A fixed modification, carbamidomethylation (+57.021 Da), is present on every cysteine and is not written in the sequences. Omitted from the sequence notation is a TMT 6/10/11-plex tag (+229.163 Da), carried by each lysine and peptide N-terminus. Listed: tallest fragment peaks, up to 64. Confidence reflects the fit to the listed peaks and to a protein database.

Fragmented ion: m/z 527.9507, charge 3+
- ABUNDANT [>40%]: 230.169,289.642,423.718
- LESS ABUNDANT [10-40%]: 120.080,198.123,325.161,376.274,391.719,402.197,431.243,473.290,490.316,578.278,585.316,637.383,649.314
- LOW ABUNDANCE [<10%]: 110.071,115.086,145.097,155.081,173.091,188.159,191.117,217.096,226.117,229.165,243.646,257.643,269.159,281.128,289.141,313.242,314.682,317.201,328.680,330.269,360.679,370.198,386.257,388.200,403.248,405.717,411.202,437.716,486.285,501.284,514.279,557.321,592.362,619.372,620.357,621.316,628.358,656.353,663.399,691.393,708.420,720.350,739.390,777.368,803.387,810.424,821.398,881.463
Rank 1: SNM[+15.9949]AAT[-18.0106]AAFNK
Confidence: favoured
Peak identities: y1 376.274, y2 490.316, y3 637.383, y4 708.420, b1 317.201, b2 431.243, b3 578.278, b4 649.314, b5 720.350, b6 803.387, y2-NH3 473.290, y3-H2O 619.372, y3-NH3 620.357, y4-NH3 691.393, b3-CH4SO 514.279, b4-CH4SO 585.316, b5-CH4SO 656.353, b6-CH4SO 739.390, b7-CH4SO 810.424, b8-CH4SO 881.463, a2 403.248, a4 621.316, internal AAT[-18.0106] 226.117, imm. F 120.080, tag ion 230.169

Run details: Origin (species): Mus musculus. The sample: material: CD4+ T cell blasts; extract: streptavidin affinity purification; mixed: p110δ-AviTag vs control pull-down, unstimulated vs TCR-stimulated. Proteins were cut into peptides with trypsin. The instrument was Q Exactive Plus, and the fragmentation method was HCD.